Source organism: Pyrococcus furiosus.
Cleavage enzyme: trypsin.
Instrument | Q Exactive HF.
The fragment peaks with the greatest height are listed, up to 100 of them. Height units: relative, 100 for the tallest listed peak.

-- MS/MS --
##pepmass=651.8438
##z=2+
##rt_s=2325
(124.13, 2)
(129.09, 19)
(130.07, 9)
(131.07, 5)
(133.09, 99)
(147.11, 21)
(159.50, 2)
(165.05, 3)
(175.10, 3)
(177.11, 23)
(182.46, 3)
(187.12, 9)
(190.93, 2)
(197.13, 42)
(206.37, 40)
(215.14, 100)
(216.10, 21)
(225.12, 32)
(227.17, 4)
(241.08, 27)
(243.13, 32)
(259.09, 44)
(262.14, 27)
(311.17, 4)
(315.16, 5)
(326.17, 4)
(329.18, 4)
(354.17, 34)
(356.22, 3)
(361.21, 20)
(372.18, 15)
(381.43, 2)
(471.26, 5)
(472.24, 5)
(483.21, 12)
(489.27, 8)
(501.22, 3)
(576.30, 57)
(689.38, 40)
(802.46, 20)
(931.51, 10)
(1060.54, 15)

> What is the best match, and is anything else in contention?
ELEELLSQVDK
Confidence in the match: almost certain

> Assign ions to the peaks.
147.11 = y1, 215.14 = a2, 225.12 = b2-H2O, 227.17 = internal LL, 241.08 = internal EE-H2O, 243.13 = b2, 259.09 = internal EE, 262.14 = y2, 311.17 = internal LSQ-H2O, 315.16 = internal SQV, 329.18 = internal LSQ, 354.17 = b3-H2O, 356.22 = internal ELL, 361.21 = y3, 372.18 = b3, 471.26 = y4-H2O, 472.24 = y4-NH3, 483.21 = b4-H2O, 489.27 = y4, 501.22 = b4, 576.30 = y5, 689.38 = y6, 802.46 = y7, 931.51 = y8, 1060.54 = y9